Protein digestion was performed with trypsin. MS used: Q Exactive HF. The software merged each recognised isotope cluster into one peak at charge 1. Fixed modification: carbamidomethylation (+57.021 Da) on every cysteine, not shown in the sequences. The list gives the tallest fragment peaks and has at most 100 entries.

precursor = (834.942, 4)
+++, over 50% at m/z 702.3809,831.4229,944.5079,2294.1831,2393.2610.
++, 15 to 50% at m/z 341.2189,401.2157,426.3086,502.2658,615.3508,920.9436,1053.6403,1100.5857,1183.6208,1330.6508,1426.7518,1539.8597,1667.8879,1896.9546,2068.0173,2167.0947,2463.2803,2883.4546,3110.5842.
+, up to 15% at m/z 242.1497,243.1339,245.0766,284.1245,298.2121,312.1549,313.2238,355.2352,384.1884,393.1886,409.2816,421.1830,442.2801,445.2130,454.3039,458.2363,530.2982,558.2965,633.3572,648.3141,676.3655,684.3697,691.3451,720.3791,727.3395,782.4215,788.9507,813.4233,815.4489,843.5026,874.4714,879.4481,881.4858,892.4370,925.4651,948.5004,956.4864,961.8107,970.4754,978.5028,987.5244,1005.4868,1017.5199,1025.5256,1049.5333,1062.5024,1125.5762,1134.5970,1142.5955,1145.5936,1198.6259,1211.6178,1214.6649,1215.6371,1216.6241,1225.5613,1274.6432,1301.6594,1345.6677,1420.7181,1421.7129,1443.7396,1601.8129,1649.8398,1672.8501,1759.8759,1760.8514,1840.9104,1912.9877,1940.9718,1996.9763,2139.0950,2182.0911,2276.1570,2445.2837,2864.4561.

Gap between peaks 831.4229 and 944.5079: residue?
A difference of 113.0850 is observed; it matches leucine or isoleucine (L/I), residue mass 113.0841.

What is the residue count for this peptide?
It contains 33 residues.

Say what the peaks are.
242.1497 LAG internal, 243.1339 IE internal, 284.1245 PDA internal, 298.2121 b(3), 312.1549 VPD internal, 341.2189 LAGV internal, 355.2352 b(4), 384.1884 y(3)-NH3, 401.2157 y(3), 421.1830 PDAH internal, 426.3086 a(5), 454.3039 b(5), 502.2658 y(4), 615.3508 y(5), 684.3697 y(6)-H2O, 702.3809 y(6), 831.4229 y(7), 874.4714 b(9), 944.5079 y(8), 1125.5762 y(22)-NH3++, 1183.6208 y(23)++, 1215.6371 y(11), 1330.6508 y(12), 1443.7396 y(13), 1601.8129 y(15), 1672.8501 y(16), 1759.8759 y(17), 1896.9546 y(18), 2276.1570 b(24)-H2O, 2294.1831 b(24), 2393.2610 b(25), 2445.2837 y(24)-H2O, 2463.2803 y(24), 2883.4546 y(28), 3110.5842 y(31)

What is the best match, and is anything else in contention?
LLAGVPDAHPVTAVVHSAGTLDDGVIESLTPER
Probability correct: 0.99

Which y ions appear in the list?
y3, y4, y5, y6, y7, y8, y11, y12, y13, y15, y16, y17, y18, y23, y24, y28 and y31.

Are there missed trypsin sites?
No, none.

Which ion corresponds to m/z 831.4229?
The ion at m/z 831.4229 is y(7), corresponding to the last 7 residues (ESLTPER), charge 1+.